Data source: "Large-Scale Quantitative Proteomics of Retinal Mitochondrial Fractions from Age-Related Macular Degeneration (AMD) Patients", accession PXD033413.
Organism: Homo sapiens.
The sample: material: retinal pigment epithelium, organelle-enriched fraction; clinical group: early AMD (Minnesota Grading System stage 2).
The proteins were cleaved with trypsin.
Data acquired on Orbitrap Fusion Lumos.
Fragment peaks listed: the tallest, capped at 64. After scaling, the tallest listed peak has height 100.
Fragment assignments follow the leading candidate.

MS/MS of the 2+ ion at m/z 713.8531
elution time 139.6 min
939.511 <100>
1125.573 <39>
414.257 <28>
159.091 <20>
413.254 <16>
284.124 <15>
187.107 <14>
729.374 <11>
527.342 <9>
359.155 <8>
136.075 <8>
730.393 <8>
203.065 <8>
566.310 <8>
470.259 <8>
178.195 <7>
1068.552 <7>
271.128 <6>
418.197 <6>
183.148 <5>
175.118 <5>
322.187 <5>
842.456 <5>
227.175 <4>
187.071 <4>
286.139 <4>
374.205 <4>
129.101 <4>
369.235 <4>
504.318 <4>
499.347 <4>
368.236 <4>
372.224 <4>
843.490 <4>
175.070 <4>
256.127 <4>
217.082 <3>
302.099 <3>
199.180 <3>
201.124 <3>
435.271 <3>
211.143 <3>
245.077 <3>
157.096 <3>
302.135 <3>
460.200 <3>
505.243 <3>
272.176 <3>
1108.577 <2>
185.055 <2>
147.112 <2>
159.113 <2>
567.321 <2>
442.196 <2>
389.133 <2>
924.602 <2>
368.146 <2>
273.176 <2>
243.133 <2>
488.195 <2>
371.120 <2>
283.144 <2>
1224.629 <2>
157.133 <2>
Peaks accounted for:
y1 +R: 175.118
y2 +F: 322.187
y3 +L: 435.271
y4 +M: 566.310
y5 +Y: 729.374
y6 +L: 842.456
y7 +P: 939.511
y7 2+: 470.259
y8 +E: 1068.552
y9 +G: 1125.573
b2 +DS: 203.065
b3 +V: 302.135
b4 +G: 359.155
b5 +E: 488.195
b2-H2O: 185.055
b3-H2O: 284.124
a2: 175.070
a5: 460.200
internal VG-CO: 129.101
internal VG: 157.096
internal SV-CO: 159.113
internal PL-CO: 183.148
internal GE: 187.071
internal SV: 187.107
internal PL: 211.143
internal VGE: 286.139
internal PLY: 374.205
internal PLYM: 505.243
imm(Y): 136.075
Hits: {"DSVGEPLYMLFR": "99%"}
Modified residues: none
Formula: C65H99N15O19S
Precursor mass error: -3.2 ppm
Matched intensity: 62%
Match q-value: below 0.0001
Protein: Plexin-B1 (PLXNB1, O43157)
Residues: 1701-1712
Measured neutral mass: 1425.692 Da